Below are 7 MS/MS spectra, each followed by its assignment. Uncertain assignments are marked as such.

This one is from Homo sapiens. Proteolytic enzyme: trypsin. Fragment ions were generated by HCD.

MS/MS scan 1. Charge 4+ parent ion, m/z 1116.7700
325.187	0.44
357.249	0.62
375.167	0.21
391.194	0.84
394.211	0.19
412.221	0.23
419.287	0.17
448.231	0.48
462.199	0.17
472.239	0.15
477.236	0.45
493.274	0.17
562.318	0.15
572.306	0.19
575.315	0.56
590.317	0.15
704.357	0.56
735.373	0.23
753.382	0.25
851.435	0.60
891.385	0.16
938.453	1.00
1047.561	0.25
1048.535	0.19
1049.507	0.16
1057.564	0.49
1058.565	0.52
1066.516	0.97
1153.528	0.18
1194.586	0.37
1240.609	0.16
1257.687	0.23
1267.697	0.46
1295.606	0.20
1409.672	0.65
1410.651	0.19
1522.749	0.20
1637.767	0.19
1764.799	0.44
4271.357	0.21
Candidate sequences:
1. QTGRPEMVVGWYHSHPGFGC(+57.02)WLSGVDINTQQSFEALSER picked at isotope +1 [0.80]
2. Q(+0.98)TGRPEMVVGWYHSHPGFGC(+57.02)WLSGVDINTQQSFEALSER [0.05]
Protein: 26S proteasome non-ATPase regulatory subunit 14 (PSMD14, O00487)
Peaks accounted for for the leading candidate: 391.194 y_3+, 575.315 y_5+, 704.357 y_6+, 851.435 y_7+, 938.453 y_8+, 1049.507 y_9-NH3+, 1066.516 y_9+, 1194.586 y_10+, 1295.606 y_11+, 1409.672 y_12+, 1522.749 y_13+, 1637.767 y_14+

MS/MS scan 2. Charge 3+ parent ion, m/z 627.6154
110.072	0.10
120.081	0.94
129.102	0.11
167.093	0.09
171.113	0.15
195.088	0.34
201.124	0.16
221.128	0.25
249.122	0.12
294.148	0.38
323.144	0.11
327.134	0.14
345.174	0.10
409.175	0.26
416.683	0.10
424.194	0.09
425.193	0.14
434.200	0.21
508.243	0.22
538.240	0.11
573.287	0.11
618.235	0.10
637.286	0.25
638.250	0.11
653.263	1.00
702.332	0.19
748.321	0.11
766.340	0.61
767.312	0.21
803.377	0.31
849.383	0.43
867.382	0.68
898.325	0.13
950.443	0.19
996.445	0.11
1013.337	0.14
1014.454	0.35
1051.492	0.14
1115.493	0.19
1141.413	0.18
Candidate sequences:
1. GHGATNDLTFTEEVDM(+15.99)K [0.99]
Mods: oxidation on M16
Chemical formula: C78H121N21O31S
Share of listed intensity explained: 85%
Protein: Inter-alpha-trypsin inhibitor heavy chain H3 (ITIH3, Q06033)
Peaks accounted for: 110.072 Imm-H, 120.081 Imm-F, 129.102 y_1-H2O+, 167.093 a_2+, 195.088 b_2+, 221.128 int. TF-CO, 249.122 int. TF, 294.148 y_2+, 323.144 b_4+, 327.134 b_7++, 345.174 y_3-CH4SO+, 409.175 y_3+, 424.194 b_5+, 425.193 b_9-H2O++, 434.200 b_9++, 508.243 y_4+, 538.240 b_6+, 573.287 y_5-CH4SO+, 637.286 y_5+, 653.263 b_7+, 702.332 y_6-CH4SO+, 748.321 y_6-H2O+, 766.340 b_8+, 803.377 y_7-CH4SO+, 849.383 b_9-H2O+, 867.382 b_9+, 950.443 y_8-CH4SO+, 996.445 b_10-H2O+, 1014.454 b_10+, 1051.492 y_9-CH4SO+

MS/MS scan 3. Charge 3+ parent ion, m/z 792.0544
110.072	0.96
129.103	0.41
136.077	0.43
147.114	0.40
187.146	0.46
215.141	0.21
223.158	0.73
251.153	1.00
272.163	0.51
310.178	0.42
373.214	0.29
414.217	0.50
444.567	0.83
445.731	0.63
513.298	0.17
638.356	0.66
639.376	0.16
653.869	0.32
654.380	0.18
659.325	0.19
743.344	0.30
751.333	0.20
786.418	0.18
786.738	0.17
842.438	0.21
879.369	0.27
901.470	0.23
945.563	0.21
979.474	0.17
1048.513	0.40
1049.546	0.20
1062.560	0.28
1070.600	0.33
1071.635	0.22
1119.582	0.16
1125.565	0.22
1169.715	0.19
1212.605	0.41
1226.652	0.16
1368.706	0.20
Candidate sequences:
1. HLFETDVQNNKFIEYGEYK [0.90]
Mods: none
Chemical formula: C109H156N26O34
Share of listed intensity explained: 36%
Protein: MAGUK p55 subfamily member 7 (MPP7, Q5T2T1)
Peaks accounted for: 110.072 Imm-H, 129.103 y_1-H2O+, 136.077 Imm-Y, 147.114 y_1+, 223.158 a_2+, 251.153 b_2+, 310.178 y_2+, 743.344 b_6+, 1048.513 y_8+

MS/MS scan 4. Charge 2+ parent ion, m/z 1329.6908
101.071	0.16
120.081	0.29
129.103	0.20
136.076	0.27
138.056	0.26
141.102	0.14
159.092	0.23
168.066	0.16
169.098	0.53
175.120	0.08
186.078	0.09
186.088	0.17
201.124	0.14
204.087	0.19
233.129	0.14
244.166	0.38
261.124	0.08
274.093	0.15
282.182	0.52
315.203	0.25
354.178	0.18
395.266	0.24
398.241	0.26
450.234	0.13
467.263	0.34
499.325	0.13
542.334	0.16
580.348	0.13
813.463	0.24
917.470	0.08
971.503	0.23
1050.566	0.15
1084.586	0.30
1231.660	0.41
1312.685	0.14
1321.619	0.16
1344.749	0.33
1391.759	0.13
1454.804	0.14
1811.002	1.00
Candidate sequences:
1. (+43.01)-AFEEAEKNAPAIIFIDELDAIAPK [0.75]
2. AFEEAEK(+43.01)NAPAIIFIDELDAIAPK [0.15]
Protein: Transitional endoplasmic reticulum ATPase (VCP, P55072)
Peaks accounted for for the leading candidate: 120.081 Imm-F, 129.103 y_1-H2O+, 244.166 y_2+, 282.182 int. PAI, 315.203 y_3+, 354.178 int. NAPA, 395.266 int. PAII, 499.325 y_5+, 542.334 int. PAIIF, 813.463 y_15++, 971.503 y_9+, 1084.586 y_10+, 1231.660 y_11+, 1344.749 y_12+, 1811.002 y_17+

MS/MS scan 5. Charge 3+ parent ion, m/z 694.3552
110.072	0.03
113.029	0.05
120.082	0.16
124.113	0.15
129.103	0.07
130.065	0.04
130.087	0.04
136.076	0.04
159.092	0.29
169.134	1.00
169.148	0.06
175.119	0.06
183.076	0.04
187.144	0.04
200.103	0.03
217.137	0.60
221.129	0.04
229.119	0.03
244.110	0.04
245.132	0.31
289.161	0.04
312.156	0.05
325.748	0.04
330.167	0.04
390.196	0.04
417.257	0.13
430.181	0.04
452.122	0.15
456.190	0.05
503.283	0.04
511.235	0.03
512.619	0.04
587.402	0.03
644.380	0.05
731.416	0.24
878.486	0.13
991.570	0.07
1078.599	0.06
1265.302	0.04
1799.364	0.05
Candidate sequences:
1. LMLDTWNESIFSNIKNR [0.99]
Mods: none
Chemical formula: C92H145N25O28S
Share of listed intensity explained: 50%
Protein: Cullin-5 (CUL5, Q93034)
Peaks accounted for: 120.082 Imm-F, 159.092 Imm-W, 175.119 y_1+, 217.137 a_2+, 229.119 int. LD, 245.132 b_2+, 289.161 y_2+, 312.156 int. LDT-H2O, 330.167 int. LDT, 417.257 y_3+, 644.380 y_5+, 731.416 y_6+, 878.486 y_7+, 991.570 y_8+, 1078.599 y_9+

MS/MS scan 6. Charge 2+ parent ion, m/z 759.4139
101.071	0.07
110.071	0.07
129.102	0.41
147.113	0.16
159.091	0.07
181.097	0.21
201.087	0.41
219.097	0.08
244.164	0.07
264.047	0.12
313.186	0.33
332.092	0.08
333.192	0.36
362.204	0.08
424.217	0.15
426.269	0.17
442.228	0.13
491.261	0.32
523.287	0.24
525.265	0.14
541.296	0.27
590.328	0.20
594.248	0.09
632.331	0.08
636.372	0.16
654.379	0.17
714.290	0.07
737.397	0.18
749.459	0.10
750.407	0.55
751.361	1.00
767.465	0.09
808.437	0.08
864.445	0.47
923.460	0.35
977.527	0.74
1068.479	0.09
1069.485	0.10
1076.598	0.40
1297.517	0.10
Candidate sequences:
1. (+42.01)-VGDKVLLPEYGGTK [0.99]
Mods: acetylation on the N-terminus
Chemical formula: C69H112N16O22
Share of listed intensity explained: 61%
Protein: 10 kDa heat shock protein, mitochondrial (HSPE1, P61604)
Peaks accounted for: 129.102 y_1-H2O+, 147.113 y_1+, 181.097 b_2-H2O+, 362.204 y_4+, 424.217 b_4-H2O+, 442.228 b_4+, 523.287 b_5-H2O+, 525.265 y_5+, 541.296 b_5+, 636.372 b_6-H2O+, 654.379 b_6+, 749.459 b_7-H2O+, 750.407 precursor-H2O++, 751.361 y_7+, 767.465 b_7+, 864.445 y_8+, 977.527 y_9+, 1076.598 y_10+

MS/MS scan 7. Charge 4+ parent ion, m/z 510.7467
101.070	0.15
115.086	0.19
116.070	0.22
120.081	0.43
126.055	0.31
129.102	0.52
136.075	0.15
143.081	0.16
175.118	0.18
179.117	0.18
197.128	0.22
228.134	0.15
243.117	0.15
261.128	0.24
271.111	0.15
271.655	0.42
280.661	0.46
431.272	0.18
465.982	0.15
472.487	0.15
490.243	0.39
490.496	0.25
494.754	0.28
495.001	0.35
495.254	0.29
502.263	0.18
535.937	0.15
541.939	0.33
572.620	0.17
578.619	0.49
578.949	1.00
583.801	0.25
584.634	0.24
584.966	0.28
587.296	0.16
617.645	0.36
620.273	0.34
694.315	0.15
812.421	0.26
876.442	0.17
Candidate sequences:
1. (+42.01)-M(+15.99)VQEAEKYKAEDEKQR [0.99]
Mods: acetylation on the N-terminus and oxidation on M1
Chemical formula: C85H138N24O32S
Share of listed intensity explained: 35%
Protein: Heat shock cognate 71 kDa protein (HSPA8, P11142)
Peaks accounted for: 101.070 Imm-Q, 136.075 Imm-Y, 175.118 y_1+, 261.128 a_2+, 271.111 b_2-H2O+, 271.655 y_4-H2O++, 280.661 y_4++, 431.272 y_3+, 502.263 y_8++, 541.939 y_13+++, 583.801 y_9++, 584.634 y_14+++, 584.966 y_14+++ iso1, 617.645 y_15+++, 876.442 y_14++